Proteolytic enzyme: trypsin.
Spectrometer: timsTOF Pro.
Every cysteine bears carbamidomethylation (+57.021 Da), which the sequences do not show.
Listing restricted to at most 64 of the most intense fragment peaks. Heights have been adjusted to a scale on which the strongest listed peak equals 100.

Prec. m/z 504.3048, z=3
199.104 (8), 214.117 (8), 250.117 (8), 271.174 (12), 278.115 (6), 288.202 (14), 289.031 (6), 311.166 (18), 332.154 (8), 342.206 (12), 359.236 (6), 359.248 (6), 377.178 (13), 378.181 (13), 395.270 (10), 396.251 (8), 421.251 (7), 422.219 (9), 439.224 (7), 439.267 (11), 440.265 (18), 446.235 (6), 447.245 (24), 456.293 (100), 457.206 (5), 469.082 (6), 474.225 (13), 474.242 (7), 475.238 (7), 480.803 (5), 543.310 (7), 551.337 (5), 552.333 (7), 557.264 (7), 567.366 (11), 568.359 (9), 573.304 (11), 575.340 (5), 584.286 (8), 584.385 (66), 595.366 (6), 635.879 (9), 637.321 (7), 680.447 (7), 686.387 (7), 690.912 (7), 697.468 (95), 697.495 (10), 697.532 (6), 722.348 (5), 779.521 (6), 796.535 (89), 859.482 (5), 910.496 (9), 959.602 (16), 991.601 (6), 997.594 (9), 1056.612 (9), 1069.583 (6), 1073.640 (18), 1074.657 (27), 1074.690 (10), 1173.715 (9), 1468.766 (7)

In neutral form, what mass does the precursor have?
The value is 1509.893 Da, the product of (m/z − 1.00728) and 3.

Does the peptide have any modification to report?
Negative.

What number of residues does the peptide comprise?
Peptide length = 13 residues.

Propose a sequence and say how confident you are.
IQPVNYVLKPALR [99%]

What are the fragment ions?
ion	m/z
int(VN)	214.12
y2-NH3	271.17
y2	288.20
y3	359.24
int(VNY)	377.18
y4-NH3	439.27
y4	456.29
int(PVNYV)	573.30
y5	584.39
y6-NH3	680.45
int(PVNYVL)	686.39
y6	697.47
y7	796.54
b8-NH3	910.50
y8	959.60
y9-NH3	1056.61
y9	1073.64

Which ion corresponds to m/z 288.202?
The peak at m/z 288.202 comes from y2, that is, the last 2 residues (LR), charge 1+.